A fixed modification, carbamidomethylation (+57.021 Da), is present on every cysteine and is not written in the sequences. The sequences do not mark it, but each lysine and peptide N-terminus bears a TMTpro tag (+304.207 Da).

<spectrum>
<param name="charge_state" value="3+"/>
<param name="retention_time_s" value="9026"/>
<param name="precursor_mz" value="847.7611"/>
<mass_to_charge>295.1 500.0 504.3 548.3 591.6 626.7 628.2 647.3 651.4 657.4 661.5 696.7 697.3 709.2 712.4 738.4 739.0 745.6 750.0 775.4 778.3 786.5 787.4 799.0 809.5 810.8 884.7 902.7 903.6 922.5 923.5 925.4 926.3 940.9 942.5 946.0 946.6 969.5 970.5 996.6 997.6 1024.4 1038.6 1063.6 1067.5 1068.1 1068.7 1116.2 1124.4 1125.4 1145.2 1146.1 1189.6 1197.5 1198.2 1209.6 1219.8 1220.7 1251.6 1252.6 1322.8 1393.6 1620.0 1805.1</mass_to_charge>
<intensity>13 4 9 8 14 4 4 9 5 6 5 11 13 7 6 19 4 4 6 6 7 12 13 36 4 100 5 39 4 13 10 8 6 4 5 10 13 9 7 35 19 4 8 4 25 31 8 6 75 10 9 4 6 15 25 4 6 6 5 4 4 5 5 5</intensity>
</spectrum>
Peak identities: [(295.1, "y2 +FE"), (651.4, "y5 +NEL"), (738.4, "y6 +S"), (922.5, "y8 +AI"), (647.3, "b3 +LDN"), (925.4, "b5 +YD"), (996.6, "b6 +A"), (697.3, "b10(2+)"), (1620.0, "b12 +NI"), (810.8, "b12(2+)"), (902.7, "b14(2+) +AI"), (946.0, "b15(2+) +S"), (1067.5, "b17(2+) +NE"), (1124.4, "b18(2+) +L"), (1197.5, "b19(2+) +F"), (926.3, "b5 13C"), (997.6, "b6 13C")]
Sequences that fit:
#1 LDNYDAPDIANIAISNELFE - 0.90
Theoretical neutral mass: 2540.2607 Da
Mass error: +0.3 ppm
Explained intensity: 52%
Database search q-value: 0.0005
Neutral mass: 2540.261 Da
Stretches of unproven order: L1-N3, Y4-D5, P7-A10, N11-I12, A13-I14, N16-E17

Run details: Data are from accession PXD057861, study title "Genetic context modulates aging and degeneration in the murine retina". Sample organism: Mus musculus. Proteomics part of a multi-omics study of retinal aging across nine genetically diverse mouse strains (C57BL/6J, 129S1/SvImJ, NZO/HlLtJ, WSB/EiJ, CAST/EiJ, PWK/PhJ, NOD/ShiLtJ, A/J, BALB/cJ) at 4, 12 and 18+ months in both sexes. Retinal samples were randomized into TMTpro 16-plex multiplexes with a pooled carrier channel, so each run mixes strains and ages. Sample details: material: retina; mixed conditions: nine mouse strains at 4, 12 and 18 months, both sexes, plus pooled carrier channel. Peptides were produced with trypsin as the protease. Mass spectrometer: Orbitrap Eclipse. Fragmentation method: CID. Fragment tolerance: 0.5 m/z.